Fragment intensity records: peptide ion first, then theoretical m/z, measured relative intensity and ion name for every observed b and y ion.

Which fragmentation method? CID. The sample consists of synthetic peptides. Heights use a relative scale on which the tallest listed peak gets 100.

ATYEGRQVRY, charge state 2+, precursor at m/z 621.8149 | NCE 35
[1070.538] 1 = y8,
[1061.549] 5 = b9,
[907.474] 2 = y7,
[905.448] 23 = b8,
[806.379] 10 = b7,
[778.432] 4 = y6,
[678.321] 12 = b6,
[586.296] 12 = y9++,
[565.309] 24 = y4,
[535.773] 18 = y8++,
[531.278] 100 = b9++,
[522.219] 27 = b5,
[465.198] 6 = b4,
[454.241] 8 = y7++,
[453.227] 4 = b8++,
[437.251] 14 = y3,
[403.693] 2 = b7++,
[389.720] 71 = y6++,
[361.209] 1 = y5++,
[339.664] 13 = b6++,
[338.182] 12 = y2,
[336.155] 5 = b3,
[182.081] 5 = y1

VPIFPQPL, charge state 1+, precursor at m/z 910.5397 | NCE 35
[811.471] 15 = y7,
[779.445] 7 = b7,
[714.419] 1 = y6,
[682.392] 100 = b6,
[601.334] 40 = y5,
[554.334] 5 = b5,
[457.281] 20 = b4,
[454.266] 71 = y4,
[357.213] 2 = y3,
[310.213] 1 = b3

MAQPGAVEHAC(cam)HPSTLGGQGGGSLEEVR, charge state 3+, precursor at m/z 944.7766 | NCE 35
[1543.771] 3 = y16,
[1359.686] 2 = y14,
[1351.141] 1 = y27++,
[1329.605] 2 = b27++,
[1289.551] 6 = b12,
[1280.071] 7 = b26++,
[1258.639] 2 = y13,
[1251.593] 100 = y25++,
[1215.550] 3 = b25++,
[1203.067] 6 = y24++,
[1174.556] 3 = y23++,
[1152.492] 1 = b11,
[1145.555] 10 = y12,
[1139.037] 7 = y22++,
[1089.503] 9 = y21++,
[1088.533] 3 = y11,
[1050.971] 1 = b22++,
[1031.512] 2 = y10,
[1024.982] 7 = y20++,
[1022.460] 2 = b21++,
[993.949] 3 = b20++,
[992.462] 1 = b10,
[965.438] 3 = b19++,
[956.453] 2 = y19++,
[921.425] 4 = b9,
[903.453] 6 = y9,
[901.409] 7 = b18++,
[872.898] 4 = b17++,
[846.432] 4 = y8,
[844.388] 5 = b16++,
[840.919] 2 = y17++,
[789.410] 1 = y7,
[784.366] 1 = b8,
[772.389] 14 = y16++,
[737.322] 1 = b14++,
[655.323] 2 = b7,
[645.357] 3 = y5,
[331.143] 2 = b3

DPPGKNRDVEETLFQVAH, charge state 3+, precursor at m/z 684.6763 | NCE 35
[948.976] 75 = b17++,
[920.471] 100 = y16++,
[871.945] 50 = y15++,
[601.309] 25 = y5

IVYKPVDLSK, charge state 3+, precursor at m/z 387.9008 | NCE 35
[658.377] 61 = y6,
[524.805] 55 = y9++,
[475.271] 100 = y8++,
[462.256] 5 = y4,
[393.740] 5 = y7++,
[350.723] 5 = b6++,
[347.229] 7 = y3,
[329.692] 2 = y6++,
[213.160] 52 = b2

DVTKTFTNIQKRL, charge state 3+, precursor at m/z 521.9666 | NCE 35
[907.452] 3 = b8,
[872.531] 2 = y7,
[793.409] 2 = b7,
[771.484] 2 = y6,
[724.933] 9 = y12++,
[692.361] 1 = b6,
[675.399] 100 = y11++,
[657.441] 6 = y5,
[624.875] 16 = y10++,
[560.827] 39 = y9++,
[545.293] 6 = b5,
[544.357] 15 = y4,
[510.772] 7 = b9++,
[510.303] 17 = y8++,
[454.230] 4 = b8++,
[444.245] 8 = b4,
[436.769] 6 = y7++,
[416.298] 9 = y3,
[397.208] 2 = b7++,
[386.245] 3 = y6++,
[329.224] 3 = y5++,
[316.150] 2 = b3,
[288.203] 3 = y2,
[215.103] 9 = b2